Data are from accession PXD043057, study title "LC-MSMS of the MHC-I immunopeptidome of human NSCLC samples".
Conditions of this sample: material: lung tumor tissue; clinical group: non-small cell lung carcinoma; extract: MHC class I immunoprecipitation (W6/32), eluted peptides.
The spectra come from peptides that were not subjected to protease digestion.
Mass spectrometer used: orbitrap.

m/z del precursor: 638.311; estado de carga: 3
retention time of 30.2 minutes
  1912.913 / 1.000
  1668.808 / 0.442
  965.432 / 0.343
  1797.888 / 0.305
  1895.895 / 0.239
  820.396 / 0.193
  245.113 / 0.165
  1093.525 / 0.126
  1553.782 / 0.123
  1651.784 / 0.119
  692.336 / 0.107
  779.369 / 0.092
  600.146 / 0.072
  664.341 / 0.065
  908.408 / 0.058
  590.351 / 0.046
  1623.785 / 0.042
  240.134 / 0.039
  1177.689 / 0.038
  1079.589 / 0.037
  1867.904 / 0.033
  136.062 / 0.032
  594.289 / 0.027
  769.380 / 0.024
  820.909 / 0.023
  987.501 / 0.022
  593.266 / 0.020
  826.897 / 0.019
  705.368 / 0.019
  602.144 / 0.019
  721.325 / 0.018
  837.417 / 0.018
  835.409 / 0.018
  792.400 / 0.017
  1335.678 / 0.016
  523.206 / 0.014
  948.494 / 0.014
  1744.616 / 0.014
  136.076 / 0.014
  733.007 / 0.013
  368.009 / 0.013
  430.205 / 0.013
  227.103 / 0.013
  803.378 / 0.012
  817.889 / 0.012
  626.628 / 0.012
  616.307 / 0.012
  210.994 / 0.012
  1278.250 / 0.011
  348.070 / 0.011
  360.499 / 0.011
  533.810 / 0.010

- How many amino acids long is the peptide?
  Residue count: 16.

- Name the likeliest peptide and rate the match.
  DGTRYVQKGEYRTNPE (confident)

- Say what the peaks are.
  245.113 [y2] | 616.307 [y5] | 779.369 [y6] | 908.408 [y7] | 965.432 [y8] | 1093.525 [y9] | 1797.888 [y15] | 430.205 [b4] | 593.266 [b5] | 692.336 [b6] | 820.396 [b7] | 948.494 [b8] | 1668.808 [b14] | 227.103 [y2-18] | 987.501 [b9-18] | 769.380 [b13-17^2] | 1651.784 [b14-17] | 664.341 [a6] | 792.400 [a7] | 1912.913 [parent] | 136.076 [immonium Y]

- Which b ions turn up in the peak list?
  b4, b5, b6, b7, b8 and b14.

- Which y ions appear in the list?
  y2, y5, y6, y7, y8, y9 and y15.

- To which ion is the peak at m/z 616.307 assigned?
  The signal at m/z 616.307 corresponds to y5, namely the last 5 residues (RTNPE), charge 1+.

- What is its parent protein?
  CD44 antigen (CD44, P16070), residues 151 to 166.